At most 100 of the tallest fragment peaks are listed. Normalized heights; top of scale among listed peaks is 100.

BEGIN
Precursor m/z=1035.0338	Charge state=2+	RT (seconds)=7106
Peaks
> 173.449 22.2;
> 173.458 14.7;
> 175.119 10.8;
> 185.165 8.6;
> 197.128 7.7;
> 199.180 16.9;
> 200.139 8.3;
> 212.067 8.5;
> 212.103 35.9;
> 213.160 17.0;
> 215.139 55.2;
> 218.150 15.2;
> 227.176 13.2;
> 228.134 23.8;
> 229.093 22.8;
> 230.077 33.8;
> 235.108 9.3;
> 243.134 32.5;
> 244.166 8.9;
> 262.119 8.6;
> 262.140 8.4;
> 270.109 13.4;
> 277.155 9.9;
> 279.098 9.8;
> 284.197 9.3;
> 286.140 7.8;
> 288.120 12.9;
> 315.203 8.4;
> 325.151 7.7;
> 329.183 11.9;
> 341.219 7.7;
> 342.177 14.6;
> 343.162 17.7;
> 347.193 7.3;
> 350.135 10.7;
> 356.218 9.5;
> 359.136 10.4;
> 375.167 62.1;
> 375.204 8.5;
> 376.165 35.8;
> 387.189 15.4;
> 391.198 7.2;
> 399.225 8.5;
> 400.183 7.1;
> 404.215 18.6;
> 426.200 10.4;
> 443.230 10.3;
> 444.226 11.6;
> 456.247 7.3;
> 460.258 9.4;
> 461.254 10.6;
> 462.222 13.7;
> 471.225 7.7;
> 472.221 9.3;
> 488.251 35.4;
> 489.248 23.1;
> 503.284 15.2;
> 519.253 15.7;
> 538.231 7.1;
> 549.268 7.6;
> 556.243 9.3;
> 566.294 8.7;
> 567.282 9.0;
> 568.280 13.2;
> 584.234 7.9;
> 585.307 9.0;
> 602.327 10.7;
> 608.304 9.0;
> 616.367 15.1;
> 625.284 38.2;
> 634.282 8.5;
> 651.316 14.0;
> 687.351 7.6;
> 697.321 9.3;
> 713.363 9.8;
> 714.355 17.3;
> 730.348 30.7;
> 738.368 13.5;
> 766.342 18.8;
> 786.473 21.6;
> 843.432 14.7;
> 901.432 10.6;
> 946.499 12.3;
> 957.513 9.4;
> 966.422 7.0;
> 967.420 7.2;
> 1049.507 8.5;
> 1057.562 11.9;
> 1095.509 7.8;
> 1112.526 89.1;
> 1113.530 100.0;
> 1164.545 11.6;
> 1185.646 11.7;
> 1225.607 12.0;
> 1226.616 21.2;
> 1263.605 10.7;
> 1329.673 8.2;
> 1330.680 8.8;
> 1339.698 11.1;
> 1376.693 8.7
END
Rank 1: EIINNFLIPNYIYDEAK, 0.50; or EILNNFLIPNYIYDEAK, 0.50
I/L variants: identical fragment masses.
Neutral mass: 2068.053 Da
Peak annotations, taking the likeliest candidate:
200.139 y2-H2O
215.139 a2
218.150 y2
243.134 b2
329.183 y3-H2O
341.219 internal IIN
342.177 internal INN
347.193 y3
356.218 b3
375.167 internal PNY
375.204 internal NFL
376.165 internal NNF
391.198 internal NYI
462.222 y4
488.251 internal IPNY
489.248 internal INNF
566.294 b5-H2O
567.282 b5-NH3
625.284 y5
651.316 internal PNYIY
713.363 b6-H2O
738.368 y6
766.342 internal PNYIYD
901.432 y7
1095.509 y9-NH3
1112.526 y9
1113.530 y9+i
1225.607 y10

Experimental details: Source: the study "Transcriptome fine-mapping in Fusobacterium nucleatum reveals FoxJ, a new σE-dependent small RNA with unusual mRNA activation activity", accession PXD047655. The sample was sourced from Fusobacterium nucleatum subsp. nucleatum ATCC 23726. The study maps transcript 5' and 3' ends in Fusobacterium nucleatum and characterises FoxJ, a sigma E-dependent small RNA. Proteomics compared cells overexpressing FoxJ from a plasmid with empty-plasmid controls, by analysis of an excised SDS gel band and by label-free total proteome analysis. The sample: strain: ATCC 23726; material: cells; genome: NZ_CP028109.1. The enzyme used for digestion was trypsin. The mass spectrometer used was Orbitrap Fusion, with HCD as the fragmentation method.